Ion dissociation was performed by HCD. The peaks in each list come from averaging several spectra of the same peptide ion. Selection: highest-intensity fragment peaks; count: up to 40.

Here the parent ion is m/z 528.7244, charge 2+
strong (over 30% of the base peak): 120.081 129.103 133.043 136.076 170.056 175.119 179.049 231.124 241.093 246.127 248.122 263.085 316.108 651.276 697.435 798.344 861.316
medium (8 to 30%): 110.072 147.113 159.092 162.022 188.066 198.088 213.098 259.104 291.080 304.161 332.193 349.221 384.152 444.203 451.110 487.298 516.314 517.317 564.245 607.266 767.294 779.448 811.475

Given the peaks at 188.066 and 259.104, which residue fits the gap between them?
Observed difference: 71.038. Matching residue: alanine (A). Residue mass: 71.037.

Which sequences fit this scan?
{"[+43.0058]-GSAFSMEER": 0.99}

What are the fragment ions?
120.08 [imm(F)], 170.06 [b2-H2O], 175.12 [y1], 188.07 [b2], 241.09 [b3-H2O], 259.10 [b3], 304.16 [y2], 564.25 [y4], 651.28 [y5], 798.34 [y6]